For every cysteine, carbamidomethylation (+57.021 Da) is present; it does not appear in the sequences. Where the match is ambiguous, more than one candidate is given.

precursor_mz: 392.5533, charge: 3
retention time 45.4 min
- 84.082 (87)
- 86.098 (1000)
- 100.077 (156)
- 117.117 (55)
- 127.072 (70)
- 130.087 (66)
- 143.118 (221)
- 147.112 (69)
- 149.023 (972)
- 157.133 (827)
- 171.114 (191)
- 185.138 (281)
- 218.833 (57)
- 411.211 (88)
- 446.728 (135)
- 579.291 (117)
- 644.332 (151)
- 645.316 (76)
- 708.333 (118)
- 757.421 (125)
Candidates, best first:
- ALVALEEM(+15.99)RK (confidence 99%)
Monoisotopic mass: 1174.6380 Da
Precursor error: +0.1 ppm
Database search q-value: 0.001
Taxon: Streptococcus pneumoniae
Residues the ladder does not order: A1-V3, E7-R9
What each peak is: 147.112 y1, 579.291 y4, 708.333 y5, 411.211 y6++, 446.728 y7++, 130.087 y1-NH3, 644.332 y5-CH4SO, 757.421 y6-CH4SO, 157.133 a2, 143.118 internal VA-CO, 171.114 internal VA, 84.082 imm K-NH3, 86.098 imm L/I

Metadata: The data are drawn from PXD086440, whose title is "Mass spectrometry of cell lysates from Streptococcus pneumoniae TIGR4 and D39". Species in the dataset: Streptococcus pneumoniae TIGR4 and Streptococcus pneumoniae D39. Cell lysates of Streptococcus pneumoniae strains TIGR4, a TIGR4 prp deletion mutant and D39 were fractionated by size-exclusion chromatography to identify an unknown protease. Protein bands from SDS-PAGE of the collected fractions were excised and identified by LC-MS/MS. Sample details: strain: D39; genotype: wild type; material: cell lysate; extract: size-exclusion fractions 4-5, >10 kDa, SDS-PAGE band. The digesting enzyme was trypsin. The instrument used was Q Exactive HF.